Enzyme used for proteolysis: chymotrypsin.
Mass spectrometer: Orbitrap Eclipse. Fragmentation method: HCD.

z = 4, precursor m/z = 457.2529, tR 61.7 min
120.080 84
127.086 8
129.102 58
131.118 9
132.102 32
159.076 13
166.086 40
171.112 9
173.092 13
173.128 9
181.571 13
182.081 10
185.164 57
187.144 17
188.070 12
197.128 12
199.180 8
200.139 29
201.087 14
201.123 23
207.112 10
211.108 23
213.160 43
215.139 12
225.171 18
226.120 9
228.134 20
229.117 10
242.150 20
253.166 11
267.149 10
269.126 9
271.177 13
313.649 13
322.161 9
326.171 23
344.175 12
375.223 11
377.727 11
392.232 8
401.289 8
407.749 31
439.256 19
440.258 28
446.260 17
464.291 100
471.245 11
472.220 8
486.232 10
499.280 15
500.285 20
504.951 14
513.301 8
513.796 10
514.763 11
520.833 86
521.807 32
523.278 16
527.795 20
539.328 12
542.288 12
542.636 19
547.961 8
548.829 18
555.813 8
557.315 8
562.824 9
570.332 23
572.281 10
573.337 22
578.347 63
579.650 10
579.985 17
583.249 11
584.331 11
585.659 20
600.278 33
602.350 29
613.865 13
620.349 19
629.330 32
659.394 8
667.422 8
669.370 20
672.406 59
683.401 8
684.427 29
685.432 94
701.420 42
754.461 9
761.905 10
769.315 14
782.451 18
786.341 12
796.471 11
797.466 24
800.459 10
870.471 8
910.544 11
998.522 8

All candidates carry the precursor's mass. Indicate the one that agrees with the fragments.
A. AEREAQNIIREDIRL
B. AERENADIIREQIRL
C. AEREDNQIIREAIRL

Answer: B

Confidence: 99%
Fragment ions:
464.291 → y7(2+)
520.833 → y8(2+)
578.347 → y9(2+)
600.278 → b5
132.102 → y1
407.749 → y6(2+)
797.466 → y6-NH3
585.659 → y14(3+)
542.636 → y13(3+)
201.087 → b2
769.315 → b7-NH3
271.177 → y2-NH3
173.092 → a2
613.865 → y10(2+)
786.341 → b7
796.471 → y6-H2O
583.249 → b5-NH3
910.544 → y7-NH3
572.281 → a5
486.232 → b4
401.289 → y3